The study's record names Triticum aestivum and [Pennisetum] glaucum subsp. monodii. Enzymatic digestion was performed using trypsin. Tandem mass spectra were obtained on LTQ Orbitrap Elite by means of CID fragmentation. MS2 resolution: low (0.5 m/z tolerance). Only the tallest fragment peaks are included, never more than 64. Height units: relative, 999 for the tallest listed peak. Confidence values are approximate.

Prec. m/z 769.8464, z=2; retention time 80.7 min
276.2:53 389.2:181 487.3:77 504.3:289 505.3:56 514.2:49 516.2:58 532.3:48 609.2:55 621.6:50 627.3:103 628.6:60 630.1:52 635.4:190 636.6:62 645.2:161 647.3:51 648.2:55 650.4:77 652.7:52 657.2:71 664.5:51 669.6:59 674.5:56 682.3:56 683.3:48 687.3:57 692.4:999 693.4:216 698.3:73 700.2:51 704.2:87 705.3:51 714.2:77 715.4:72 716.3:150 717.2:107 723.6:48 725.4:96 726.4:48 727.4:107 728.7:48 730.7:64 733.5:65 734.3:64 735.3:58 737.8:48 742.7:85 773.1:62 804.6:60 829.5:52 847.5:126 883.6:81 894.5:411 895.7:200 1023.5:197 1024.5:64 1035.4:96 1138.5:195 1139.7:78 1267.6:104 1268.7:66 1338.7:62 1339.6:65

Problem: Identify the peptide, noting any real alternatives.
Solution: ISAEDEMAGMDLTR
Assignment confidence: 0.98

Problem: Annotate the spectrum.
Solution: 692.4 [y6], 894.5 [y8], 504.3 [y4], 693.4 [y6 iso1], 895.7 [y8 iso1], 1023.5 [y9], 1138.5 [y10], 635.4 [y5], 389.2 [y3], 645.2 [b6], 847.5 [b8], 1267.6 [y11], 627.3 [b6-H2O], 1035.4 [b10], 487.3 [y4-NH3], 1268.7 [y11 iso1], 1339.6 [y12 iso1], 1024.5 [y9 iso1], 1338.7 [y12], 516.2 [b5], 505.3 [y4 iso1], 276.2 [y2], 829.5 [b8-H2O]